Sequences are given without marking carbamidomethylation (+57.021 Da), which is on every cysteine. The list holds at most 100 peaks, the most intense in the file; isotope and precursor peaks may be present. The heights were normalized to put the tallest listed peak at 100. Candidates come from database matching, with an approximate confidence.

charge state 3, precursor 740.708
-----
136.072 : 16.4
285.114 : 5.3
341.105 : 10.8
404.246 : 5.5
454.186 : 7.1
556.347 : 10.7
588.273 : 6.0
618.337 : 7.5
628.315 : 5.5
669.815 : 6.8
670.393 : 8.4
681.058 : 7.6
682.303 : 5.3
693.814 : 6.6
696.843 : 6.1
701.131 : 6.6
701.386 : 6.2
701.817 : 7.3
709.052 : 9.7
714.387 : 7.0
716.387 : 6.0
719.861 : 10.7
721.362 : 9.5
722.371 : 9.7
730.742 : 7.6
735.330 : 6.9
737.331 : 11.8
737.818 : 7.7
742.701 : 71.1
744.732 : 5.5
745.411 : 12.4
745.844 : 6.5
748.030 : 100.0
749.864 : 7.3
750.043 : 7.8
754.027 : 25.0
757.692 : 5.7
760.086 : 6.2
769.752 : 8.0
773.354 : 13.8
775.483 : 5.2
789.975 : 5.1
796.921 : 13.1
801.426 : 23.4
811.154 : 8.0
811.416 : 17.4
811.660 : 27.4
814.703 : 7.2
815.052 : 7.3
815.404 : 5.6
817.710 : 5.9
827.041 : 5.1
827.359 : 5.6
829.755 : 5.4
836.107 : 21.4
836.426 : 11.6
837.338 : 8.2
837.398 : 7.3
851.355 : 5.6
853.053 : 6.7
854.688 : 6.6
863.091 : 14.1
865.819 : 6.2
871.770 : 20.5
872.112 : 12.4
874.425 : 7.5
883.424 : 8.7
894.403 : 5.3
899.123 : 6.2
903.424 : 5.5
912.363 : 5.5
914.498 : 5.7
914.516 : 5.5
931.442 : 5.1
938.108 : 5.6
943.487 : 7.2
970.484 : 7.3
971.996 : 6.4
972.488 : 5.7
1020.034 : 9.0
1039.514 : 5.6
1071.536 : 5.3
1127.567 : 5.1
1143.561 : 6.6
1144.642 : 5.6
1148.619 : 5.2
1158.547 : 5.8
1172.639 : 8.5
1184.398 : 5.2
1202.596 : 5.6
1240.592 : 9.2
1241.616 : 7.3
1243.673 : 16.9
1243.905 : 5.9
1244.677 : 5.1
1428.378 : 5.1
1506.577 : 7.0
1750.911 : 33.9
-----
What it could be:
1. GGSTPAASAQLMAYLMNPAIQK 90%
PTMs: none; Elemental formula: C96H158N26O30S2; Monoisotopic mass: 2219.1079 Da; Intensity explained: 6%; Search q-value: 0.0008; Precursor neutral mass: 2219.102 Da; Residues whose order the peaks leave open: G1-M12, P18-K22
Explained peaks:
556.35 → y5+
670.39 → y6+
801.43 → y7+
914.52 → y8+
1143.56 → b13+
1148.62 → y10+

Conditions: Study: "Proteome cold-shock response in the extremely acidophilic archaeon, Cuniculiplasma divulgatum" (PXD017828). The biological material was derived from Cuniculiplasma divulgatum. Cells bead-beaten in ammonium bicarbonate with protease inhibitors; RapiGest denaturation, DTT/iodoacetamide, overnight trypsin digestion; glycophosphorylase B standard spiked; nanoACQUITY UPLC with SYNAPT G2-Si label-free quantification. Sample conditions: strain: S5 (JCM 30642T); material: cells; medium: modified DSMZ medium 88. The enzyme used for digestion was trypsin.